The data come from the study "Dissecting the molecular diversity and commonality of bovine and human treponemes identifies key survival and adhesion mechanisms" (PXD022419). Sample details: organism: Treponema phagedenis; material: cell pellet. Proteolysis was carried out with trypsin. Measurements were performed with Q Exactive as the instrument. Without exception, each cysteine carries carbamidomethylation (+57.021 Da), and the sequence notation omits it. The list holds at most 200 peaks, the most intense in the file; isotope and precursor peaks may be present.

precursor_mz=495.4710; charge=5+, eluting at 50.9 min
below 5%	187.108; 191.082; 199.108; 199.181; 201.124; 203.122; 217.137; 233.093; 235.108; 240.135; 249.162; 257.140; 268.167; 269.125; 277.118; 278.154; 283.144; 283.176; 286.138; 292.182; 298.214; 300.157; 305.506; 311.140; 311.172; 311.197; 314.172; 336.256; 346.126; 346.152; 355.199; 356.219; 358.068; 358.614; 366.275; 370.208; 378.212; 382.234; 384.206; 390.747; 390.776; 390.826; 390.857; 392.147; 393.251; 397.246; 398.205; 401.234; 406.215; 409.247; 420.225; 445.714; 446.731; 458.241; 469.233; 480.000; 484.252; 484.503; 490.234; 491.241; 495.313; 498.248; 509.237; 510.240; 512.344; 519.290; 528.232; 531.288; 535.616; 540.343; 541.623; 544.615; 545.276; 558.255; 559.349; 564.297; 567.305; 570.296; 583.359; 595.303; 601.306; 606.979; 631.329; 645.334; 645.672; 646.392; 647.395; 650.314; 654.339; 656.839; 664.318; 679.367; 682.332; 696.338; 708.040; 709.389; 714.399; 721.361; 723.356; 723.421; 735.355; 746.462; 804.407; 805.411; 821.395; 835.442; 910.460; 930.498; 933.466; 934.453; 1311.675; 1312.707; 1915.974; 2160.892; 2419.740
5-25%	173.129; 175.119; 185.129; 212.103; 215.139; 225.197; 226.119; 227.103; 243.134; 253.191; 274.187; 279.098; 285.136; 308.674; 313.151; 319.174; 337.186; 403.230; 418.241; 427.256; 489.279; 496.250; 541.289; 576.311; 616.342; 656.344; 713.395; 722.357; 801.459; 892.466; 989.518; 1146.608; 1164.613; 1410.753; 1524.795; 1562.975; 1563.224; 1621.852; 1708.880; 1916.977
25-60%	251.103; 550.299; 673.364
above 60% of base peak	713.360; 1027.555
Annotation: 175.119 [y1], 319.174 [y3], 418.241 [y4], 489.279 [y5], 576.311 [y6], 673.364 [y7], 337.186 [y7++], 801.459 [y8], 401.234 [y8++], 930.498 [y9], 1027.555 [y10], 1164.613 [y11], 1311.675 [y12], 656.344 [y12++], 1410.753 [y13], 1524.795 [y14], 1621.852 [y15], 541.289 [y15+++], 1708.880 [y16], 570.296 [y16+++], 645.334 [y18+++], 185.129 [b2], 298.214 [b3], 427.256 [b4], 540.343 [b5], 1146.608 [y11-H2O], 910.460 [y17-NH3++], 1915.974 [y18-H2O], 1916.977 [y18-NH3], 409.247 [b4-H2O], 892.466 [b16-NH3++], 512.344 [a5], 199.108 [internal PE-CO], 212.103 [internal PN], 215.139 [internal LE-CO], 226.119 [internal PQ], 227.103 [internal PE], 243.134 [internal LE], 257.140 [internal FH-CO], 285.136 [internal FH], 311.172 [internal PNV], 313.151 [internal PQS], 355.199 [internal PEK], 356.219 [internal ILE], 384.206 [internal VFH], 398.205 [internal SPNV], 458.241 [internal PNVF], 498.248 [internal NVFH], 595.303 [internal PNVFH], 286.138 [internal FH isotope], 541.623 [y15+++ isotope], 656.839 [y12++ isotope]
Interpretation: AILELPQSPNVFHPEKPSAVGSR
Confidence: firm
Molecular formula: C111H177N31O33; Calculated mass: 2472.3125 Da; Precursor error: +2.5 ppm; Explained intensity: 54%; Cleavages seen: 19 of 22; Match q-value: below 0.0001; Protein match: Cytoplasmic filament protein A (cfpA, Q9RR47); Position in protein: 2-24; Measured neutral mass: 2472.319 Da